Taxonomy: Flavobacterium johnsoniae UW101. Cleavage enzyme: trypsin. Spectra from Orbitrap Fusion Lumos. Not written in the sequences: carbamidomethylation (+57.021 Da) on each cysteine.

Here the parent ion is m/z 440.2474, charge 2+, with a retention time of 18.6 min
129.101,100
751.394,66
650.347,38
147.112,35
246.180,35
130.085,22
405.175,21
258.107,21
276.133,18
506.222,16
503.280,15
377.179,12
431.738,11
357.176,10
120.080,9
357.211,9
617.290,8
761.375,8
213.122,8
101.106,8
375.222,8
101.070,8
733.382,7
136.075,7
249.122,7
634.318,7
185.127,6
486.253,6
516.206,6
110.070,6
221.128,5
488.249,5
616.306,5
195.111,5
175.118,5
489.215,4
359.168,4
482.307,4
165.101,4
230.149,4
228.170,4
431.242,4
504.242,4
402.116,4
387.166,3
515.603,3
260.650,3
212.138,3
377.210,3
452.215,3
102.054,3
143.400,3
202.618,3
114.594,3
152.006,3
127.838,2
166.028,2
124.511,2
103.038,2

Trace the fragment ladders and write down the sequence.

A precursor at m/z 440.2474 with charge 2+ means a neutral mass of 878.480 Da.

The y series goes from the C-terminus, and its starting value is water plus a proton (19.018):
y1 147.112: +128.094 = K
y2 246.180: +99.068 = V
y3 375.222: +129.042 = E
y4 503.280: +128.058 = Q
y5 650.347: +147.067 = F
y6 751.394: +101.047 = T
Last y ion to MH+: 128.09 = K

The b ions, taken from the N-terminus, build up from a proton (1.007):
b2 230.149: +229.142 = possibly K + T
b? 634.318: +404.169 = a gap, left open
b? 733.382: +99.064 = V
Gap between the last b ion and the whole peptide (MH+, less water): 128.09 = K

The peptide comes out as KTFQEVK, calculated mass 878.486 Da.

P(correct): 99%
Peak labels:
129.10,y1-H2O+
751.39,y6+
650.35,y5+
147.11,y1+
246.18,y2+
130.09,y1-NH3+
405.18,int. FQE
258.11,int. QE
276.13,int. FQ
506.22,int. TFQE
503.28,y4+
377.18,int. TFQ
431.74,p-NH3++
357.18,int. QEV
120.08,Imm-F
357.21,y3-H2O+
617.29,b5-NH3+
213.12,b2-NH3+
101.11,a1+
375.22,y3+
101.07,Imm-Q
733.38,b6+
249.12,int. TF
634.32,b5+
486.25,y4-NH3+
221.13,int. TF-CO
488.25,b4-NH3+
616.31,b5-H2O+
359.17,int. TFQ-H2O
230.15,b2+
228.17,y2-H2O+
431.24,p-H2O++
504.24,int. FQEV
387.17,int. FQE-H2O
212.14,b2-H2O+
102.05,Imm-E